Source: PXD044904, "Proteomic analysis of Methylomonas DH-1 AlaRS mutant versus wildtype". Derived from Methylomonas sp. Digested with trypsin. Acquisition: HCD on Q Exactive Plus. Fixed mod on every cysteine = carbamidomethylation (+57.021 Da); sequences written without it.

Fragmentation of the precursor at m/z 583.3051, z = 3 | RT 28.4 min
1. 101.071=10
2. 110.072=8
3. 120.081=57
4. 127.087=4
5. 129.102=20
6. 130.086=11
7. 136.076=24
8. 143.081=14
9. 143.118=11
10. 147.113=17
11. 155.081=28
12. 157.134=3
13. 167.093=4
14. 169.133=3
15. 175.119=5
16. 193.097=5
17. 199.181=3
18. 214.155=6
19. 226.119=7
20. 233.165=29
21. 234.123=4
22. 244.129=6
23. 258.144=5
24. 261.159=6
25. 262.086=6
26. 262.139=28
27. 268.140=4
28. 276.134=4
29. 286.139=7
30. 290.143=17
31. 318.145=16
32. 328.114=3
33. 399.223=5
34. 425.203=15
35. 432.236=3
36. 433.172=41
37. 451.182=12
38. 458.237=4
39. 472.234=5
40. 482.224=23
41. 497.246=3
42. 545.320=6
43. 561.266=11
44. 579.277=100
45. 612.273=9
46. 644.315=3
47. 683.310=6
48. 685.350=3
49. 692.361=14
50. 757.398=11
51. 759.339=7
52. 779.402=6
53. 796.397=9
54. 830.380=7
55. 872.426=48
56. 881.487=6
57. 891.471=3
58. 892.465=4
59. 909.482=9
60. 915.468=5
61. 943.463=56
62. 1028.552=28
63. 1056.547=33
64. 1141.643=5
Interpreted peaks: {"y1": 147.113, "y2": 262.139, "y3": 425.203, "y4": 482.224, "y5": 579.277, "y5 2+": 290.143, "y6": 692.361, "b2": 261.159, "b4": 545.320, "b6": 757.398, "b7": 872.426, "b8": 943.463, "b8 2+": 472.234, "b9": 1056.547, "y1-H2O": 129.102, "y1-NH3": 130.086, "y2-H2O": 244.129, "y5-H2O": 561.266, "a2": 233.165, "a8": 915.468, "a9": 1028.552, "internal PG-CO": 127.087, "internal PG": 155.081, "internal FQ": 276.134, "internal PGY": 318.145, "internal PDD": 328.114, "internal FQR": 432.236, "internal PGYD": 433.172, "internal QRPD": 497.246, "Q immonium": 101.071, "F immonium": 120.081, "Y immonium": 136.076}
Top hit: LFQRPDDAIIPGYDK
Reliability: 0.99
Modifications: none; Matched intensity: 78%; Bonds covered: 11 of 14; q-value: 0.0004; Observed mass: 1746.893 Da; Order not fixed by the main ion series: L1-F2, Q3-R4, P5-D6